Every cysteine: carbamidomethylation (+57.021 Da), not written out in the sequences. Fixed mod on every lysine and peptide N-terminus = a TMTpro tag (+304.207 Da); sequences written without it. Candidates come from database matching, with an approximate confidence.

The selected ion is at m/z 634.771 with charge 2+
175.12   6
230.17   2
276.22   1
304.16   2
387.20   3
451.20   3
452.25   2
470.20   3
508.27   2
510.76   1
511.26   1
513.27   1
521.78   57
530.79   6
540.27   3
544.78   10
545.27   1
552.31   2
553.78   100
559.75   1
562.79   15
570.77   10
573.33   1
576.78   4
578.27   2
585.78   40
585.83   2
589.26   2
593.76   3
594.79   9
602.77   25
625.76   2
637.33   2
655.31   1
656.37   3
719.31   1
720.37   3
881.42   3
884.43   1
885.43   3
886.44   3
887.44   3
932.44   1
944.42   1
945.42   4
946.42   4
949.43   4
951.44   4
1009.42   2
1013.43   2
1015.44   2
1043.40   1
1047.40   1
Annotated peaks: y1 = 175.12 | y2 = 304.16 | y3 = 451.20 | b1 = 452.25 | b3 = 637.33 | y3-CH4SO = 387.20 | y6-H3PO4 = 719.31 | b3-CH4SO = 573.33 | b4-H3PO4 = 720.37 | parent-H3PO4^2 = 585.78 | parent-CH4SO^2 = 602.77 | parent-H2O^2 = 625.76
Candidate: M[Oxidation]GQT[Phospho]M[Oxidation]ER (prob. 99%)
Monoisotopic mass: 1267.5263 Da
Share of listed intensity explained: 24%
Bond coverage: 5 of 6
Source protein: Heterogeneous nuclear ribonucleoprotein M (HNRNPM, P52272)
Location: 472-478
Species: Homo sapiens
Observed mass: 1267.527 Da
Order not fixed by the main ion series: G2-Q3

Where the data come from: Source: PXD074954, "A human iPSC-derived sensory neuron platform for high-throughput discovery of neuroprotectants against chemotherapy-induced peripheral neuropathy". The sample originates from Homo sapiens. Sample conditions: run type: fraction series; extract: Fe-NTA phosphopeptide enrichment; fraction: 21. Peptides were produced with trypsin as the protease. Fragment spectra were generated by HCD and measured on Orbitrap Ascend.